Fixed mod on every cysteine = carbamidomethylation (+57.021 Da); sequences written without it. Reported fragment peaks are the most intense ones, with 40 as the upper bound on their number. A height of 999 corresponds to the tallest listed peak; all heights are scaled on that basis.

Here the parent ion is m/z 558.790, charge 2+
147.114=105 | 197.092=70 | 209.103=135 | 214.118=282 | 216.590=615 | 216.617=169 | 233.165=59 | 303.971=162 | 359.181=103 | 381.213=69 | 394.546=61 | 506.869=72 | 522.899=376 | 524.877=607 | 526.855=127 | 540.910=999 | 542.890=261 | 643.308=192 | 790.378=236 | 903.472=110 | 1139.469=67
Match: VNIFFDYAK - very high, 99%
Modifications: none; Molecular formula: C55H77N11O14; Share of listed intensity explained: 20%; Bonds covered: 5 of 8; Protein: V-type proton ATPase subunit H (atp6v1h, B0R0V8); Position in protein: 104-112; Protein's organism: Danio rerio
Ions assigned: {"147.114": "y1", "381.213": "y3", "643.308": "y5", "790.378": "y6", "214.118": "b2", "197.092": "b2-NH3"}

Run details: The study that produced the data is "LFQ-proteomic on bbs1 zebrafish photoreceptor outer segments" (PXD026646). The sample was obtained from Danio rerio. Sample details: material: photoreceptor outer segments (retina); genotype: wild type sibling; time: adult, 5 months; extract: sucrose gradient enriched outer segments. The peptides come from proteins digested with trypsin. Recorded with HCD fragmentation (instrument: Q Exactive HF).